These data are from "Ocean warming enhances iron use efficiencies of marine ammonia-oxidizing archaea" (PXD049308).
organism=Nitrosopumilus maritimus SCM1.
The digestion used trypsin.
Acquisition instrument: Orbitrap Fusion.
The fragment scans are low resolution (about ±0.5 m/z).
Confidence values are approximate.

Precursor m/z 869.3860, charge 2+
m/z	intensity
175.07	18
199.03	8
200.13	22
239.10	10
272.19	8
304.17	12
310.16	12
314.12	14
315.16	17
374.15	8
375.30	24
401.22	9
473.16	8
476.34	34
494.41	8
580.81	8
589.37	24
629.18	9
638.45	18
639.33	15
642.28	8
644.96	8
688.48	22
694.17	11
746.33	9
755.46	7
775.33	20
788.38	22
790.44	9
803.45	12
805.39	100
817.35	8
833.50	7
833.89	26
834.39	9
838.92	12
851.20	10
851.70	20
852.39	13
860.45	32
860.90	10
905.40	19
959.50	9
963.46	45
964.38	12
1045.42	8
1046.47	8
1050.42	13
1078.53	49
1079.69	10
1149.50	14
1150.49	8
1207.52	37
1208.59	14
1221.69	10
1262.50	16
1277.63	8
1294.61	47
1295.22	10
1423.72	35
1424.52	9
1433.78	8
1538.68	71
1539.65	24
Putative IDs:
#1 AKDESEDC[+57.0215]DVITAER	99%
Mods: carbamidomethylation on C8; Elemental formula: C68H112N20O31S; Monoisotopic mass: 1736.7523 Da; Precursor error: +3.0 ppm; Bonds covered: 14 of 14; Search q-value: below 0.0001; Neutral mass: 1736.757 Da
Peak identities:
| m/z | ion |
|---|---|
| 175.07 | y1 |
| 200.13 | b2 |
| 304.17 | y2 |
| 315.16 | b3 |
| 375.30 | y3 |
| 473.16 | y8-H2O^2 |
| 476.34 | y4 |
| 589.37 | y5 |
| 642.28 | b6-H2O |
| 688.48 | y6 |
| 775.33 | b7 |
| 803.45 | y7 |
| 833.89 | y14^2 |
| 860.45 | prec-H2O^2 |
| 963.46 | y8 |
| 964.38 | y8+i |
| 1050.42 | b9 |
| 1078.53 | y9 |
| 1079.69 | y9+i |
| 1149.50 | b10 |
| 1150.49 | b10+i |
| 1207.52 | y10 |
| 1208.59 | y10+i |
| 1262.50 | b11 |
| 1277.63 | y11-NH3 |
| 1294.61 | y11 |
| 1423.72 | y12 |
| 1538.68 | y13 |
| 1539.65 | y13+i |